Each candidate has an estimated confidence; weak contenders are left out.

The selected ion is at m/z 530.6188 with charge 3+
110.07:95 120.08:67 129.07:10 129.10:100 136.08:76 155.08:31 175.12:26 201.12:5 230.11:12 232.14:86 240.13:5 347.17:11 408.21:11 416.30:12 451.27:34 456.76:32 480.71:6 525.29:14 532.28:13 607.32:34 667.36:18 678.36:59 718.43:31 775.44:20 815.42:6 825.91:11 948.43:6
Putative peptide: GAEKIYLHAFLDGR, probability 0.99
Elemental formula: C73H112N20O20
Theoretical neutral mass: 1588.8362 Da
Explained intensity: 66%
Bond coverage: 7 of 13
Source protein: 2,3-bisphosphoglycerate-independent phosphoglycerate mutase (gpmI, Q88CX4)
Location: 142-155
Taxon: Pseudomonas putida
Observed mass: 1588.835 Da
Stretches of unproven order: G1-A2, E3-L7, F10-L11
Ion assignments: y1 at 175.12 | y2 at 232.14 | y3 at 347.17 | y5 at 607.32 | y6 at 678.36 | y7 at 815.42 | y7^2+ at 408.21 | b2 at 129.07 | b7 at 775.44 | b8^2+ at 456.76 | a3 at 230.11 | imm H at 110.07 | imm F at 120.08 | imm Y at 136.08

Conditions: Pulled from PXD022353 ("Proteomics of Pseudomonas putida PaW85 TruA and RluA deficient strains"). This one is from Pseudomonas putida KT2440. Sample details: strain: PaW85 (KT2440 isogenic); material: whole cells; genotype: rluA deletion; medium: M9 glucose + casamino acids; time: mid-log phase. The enzyme used for digestion was trypsin. Instrument of acquisition: LTQ Orbitrap XL.